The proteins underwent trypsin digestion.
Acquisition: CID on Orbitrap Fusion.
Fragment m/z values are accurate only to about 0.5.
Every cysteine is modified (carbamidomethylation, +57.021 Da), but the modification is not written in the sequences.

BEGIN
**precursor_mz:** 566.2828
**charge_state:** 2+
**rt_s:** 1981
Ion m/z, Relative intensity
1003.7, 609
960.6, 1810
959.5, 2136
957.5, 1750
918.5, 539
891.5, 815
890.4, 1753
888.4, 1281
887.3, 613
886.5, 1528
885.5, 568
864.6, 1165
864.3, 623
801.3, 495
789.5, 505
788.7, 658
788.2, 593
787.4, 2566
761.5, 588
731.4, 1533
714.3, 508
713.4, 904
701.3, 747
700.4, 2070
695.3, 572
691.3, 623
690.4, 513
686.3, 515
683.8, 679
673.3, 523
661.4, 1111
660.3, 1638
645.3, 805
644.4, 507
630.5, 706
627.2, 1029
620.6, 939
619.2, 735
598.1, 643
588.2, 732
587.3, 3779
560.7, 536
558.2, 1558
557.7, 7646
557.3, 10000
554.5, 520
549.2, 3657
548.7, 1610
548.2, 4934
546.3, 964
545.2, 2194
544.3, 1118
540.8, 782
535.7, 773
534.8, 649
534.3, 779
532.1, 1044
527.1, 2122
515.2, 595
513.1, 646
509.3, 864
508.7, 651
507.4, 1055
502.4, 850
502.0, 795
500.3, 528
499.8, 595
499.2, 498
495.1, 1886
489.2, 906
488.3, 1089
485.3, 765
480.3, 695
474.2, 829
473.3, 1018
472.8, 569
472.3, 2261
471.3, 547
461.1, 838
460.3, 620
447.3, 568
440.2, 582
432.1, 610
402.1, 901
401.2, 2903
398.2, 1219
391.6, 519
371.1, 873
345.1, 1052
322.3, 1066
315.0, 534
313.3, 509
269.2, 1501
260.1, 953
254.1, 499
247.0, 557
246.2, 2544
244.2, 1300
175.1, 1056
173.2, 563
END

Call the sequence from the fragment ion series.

The precursor, m/z 566.2828 with charge state 2+, has neutral mass 1130.551 Da.

The y series is read from the C-terminus and starts from water plus a proton (19.018):
y1 175.1: +156.1 = R
y3 401.2: +226.1 = perhaps E + P, or L/I + L/I (order unknown)
y4 472.3: +71.1 = A
y5 587.3: +115.0 = D
y6 700.4: +113.1 = L/I
y7 787.4: +87.0 = S
y8 888.4: +101.0 = T
y9 959.5: +71.1 = A
What is left from the last y ion to MH+: 172.1 = perhaps A + T, or D + G (order unknown)

b ions read from the N-terminal end; the starting point is a proton (1.007):
b2 173.2: +172.2 = perhaps A + T, or D + G (order unknown)
b3 244.2: +71.0 = A
b4 345.1: +100.9 = T
b6 545.2: +200.1 = perhaps A + E, or L/I + S, or T + V (order unknown)
b7 660.3: +115.1 = D
b8 731.4: +71.1 = A
b10 957.5: +226.1 = perhaps E + P, or L/I + L/I (order unknown)
The last b ion falls 156.0 short of MH+ minus water, which corresponds to R

That gives {172.2}ATSLDA{226.1}R; these steps do not settle the rest. Leu and Ile weigh the same, so both are written L.

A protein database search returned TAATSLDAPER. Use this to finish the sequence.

- TA: calculated 172.085, observed 172.2
- PE: calculated 226.095, observed 226.1
Whole peptide: calculated 1130.557 Da, measured 1130.551.

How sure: 0.99
Labelled peaks:
mz,ion
173.2,b_2
175.1,y_1
244.2,b_3
345.1,b_4
401.2,y_3
402.1,y_3 isotope
472.3,y_4
545.2,b_6
546.3,b_6 isotope
557.3,parent-H2O++
587.3,y_5
588.2,y_5 isotope
660.3,b_7
700.4,y_6
701.3,y_6 isotope
713.4,b_8-H2O
714.3,b_8-H2O isotope
731.4,b_8
787.4,y_7
788.2,y_7 isotope
888.4,y_8
957.5,b_10
959.5,y_9